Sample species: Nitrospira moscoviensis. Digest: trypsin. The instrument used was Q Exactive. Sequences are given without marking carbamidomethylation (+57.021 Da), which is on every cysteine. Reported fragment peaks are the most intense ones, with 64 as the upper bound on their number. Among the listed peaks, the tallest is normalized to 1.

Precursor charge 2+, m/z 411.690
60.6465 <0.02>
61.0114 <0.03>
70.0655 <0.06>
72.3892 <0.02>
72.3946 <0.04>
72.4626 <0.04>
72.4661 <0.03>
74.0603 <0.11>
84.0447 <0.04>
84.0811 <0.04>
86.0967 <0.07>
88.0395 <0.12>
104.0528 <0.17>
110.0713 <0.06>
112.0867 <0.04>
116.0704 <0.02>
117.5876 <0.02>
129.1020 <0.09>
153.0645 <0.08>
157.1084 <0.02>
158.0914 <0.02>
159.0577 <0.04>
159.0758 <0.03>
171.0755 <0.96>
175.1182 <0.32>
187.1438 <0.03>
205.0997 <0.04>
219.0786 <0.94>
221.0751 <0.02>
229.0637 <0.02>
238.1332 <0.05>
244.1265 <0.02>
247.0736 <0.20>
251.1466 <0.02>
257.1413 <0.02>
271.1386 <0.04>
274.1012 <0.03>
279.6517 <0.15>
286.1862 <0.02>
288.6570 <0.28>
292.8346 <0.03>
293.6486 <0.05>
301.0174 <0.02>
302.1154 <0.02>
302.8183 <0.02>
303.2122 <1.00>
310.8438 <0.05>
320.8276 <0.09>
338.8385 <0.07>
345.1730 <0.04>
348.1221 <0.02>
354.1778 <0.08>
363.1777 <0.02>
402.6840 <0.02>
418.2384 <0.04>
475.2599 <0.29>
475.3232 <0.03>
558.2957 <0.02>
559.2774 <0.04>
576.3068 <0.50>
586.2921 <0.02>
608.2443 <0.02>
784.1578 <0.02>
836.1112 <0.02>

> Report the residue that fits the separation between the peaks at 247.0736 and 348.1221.
That is a gap of 101.0485, so it matches threonine (T) (residue mass 101.0477).

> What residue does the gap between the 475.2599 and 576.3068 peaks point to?
The residue matching the gap of 101.0469 is threonine (T), residue mass 101.0477.

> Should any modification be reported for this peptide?
No, none.

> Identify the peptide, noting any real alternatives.
1) DMTGDKR | 99%

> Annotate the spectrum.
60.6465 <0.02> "?"
61.0114 <0.03> "?"
70.0655 <0.06> "?"
72.3892 <0.02> "?"
72.3946 <0.04> "?"
72.4626 <0.04> "?"
72.4661 <0.03> "?"
74.0603 <0.11> "T immonium"
84.0447 <0.04> "?"
84.0811 <0.04> "K-NH3 immonium"
86.0967 <0.07> "?"
88.0395 <0.12> "a1"
104.0528 <0.17> "M immonium"
110.0713 <0.06> "?"
112.0867 <0.04> "R-NH3 immonium"
116.0704 <0.02> "?"
117.5876 <0.02> "?"
129.1020 <0.09> "?"
153.0645 <0.08> "?"
157.1084 <0.02> "y1-H2O"
158.0914 <0.02> "y1-NH3"
159.0577 <0.04> "?"
159.0758 <0.03> "TG internal"
171.0755 <0.96> "?"
175.1182 <0.32> "y1"
187.1438 <0.03> "?"
205.0997 <0.04> "?"
219.0786 <0.94> "a2"
221.0751 <0.02> "?"
229.0637 <0.02> "b2-H2O"
238.1332 <0.05> "y4++"
244.1265 <0.02> "DK internal"
247.0736 <0.20> "b2"
251.1466 <0.02> "?"
257.1413 <0.02> "?"
271.1386 <0.04> "?"
274.1012 <0.03> "TGD internal"
279.6517 <0.15> "y5-H2O++"
286.1862 <0.02> "y2-NH3"
288.6570 <0.28> "y5++"
292.8346 <0.03> "?"
293.6486 <0.05> "?"
301.0174 <0.02> "?"
302.1154 <0.02> "?"
302.8183 <0.02> "?"
303.2122 <1.00> "y2"
310.8438 <0.05> "?"
320.8276 <0.09> "?"
338.8385 <0.07> "?"
345.1730 <0.04> "y6-H2O++"
348.1221 <0.02> "b3"
354.1778 <0.08> "y6++"
363.1777 <0.02> "?"
402.6840 <0.02> "prec-H2O++"
418.2384 <0.04> "y3"
475.2599 <0.29> "y4"
475.3232 <0.03> "?"
558.2957 <0.02> "y5-H2O"
559.2774 <0.04> "y5-NH3"
576.3068 <0.50> "y5"
586.2921 <0.02> "?"
608.2443 <0.02> "?"
784.1578 <0.02> "?"
836.1112 <0.02> "?"

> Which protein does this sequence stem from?
Putative Nitrite oxidoreductase, alpha subunit (NITMOv2_4534, A0A0K2GIY8), residues 747 to 753 (other genes whose proteins hold it: 1).

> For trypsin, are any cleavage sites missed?
1 altogether: after K6.

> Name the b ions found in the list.
b2 and b3.

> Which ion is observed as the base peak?
The ion at m/z 303.2122 is y2, corresponding to the last 2 residues (KR), charge 1+.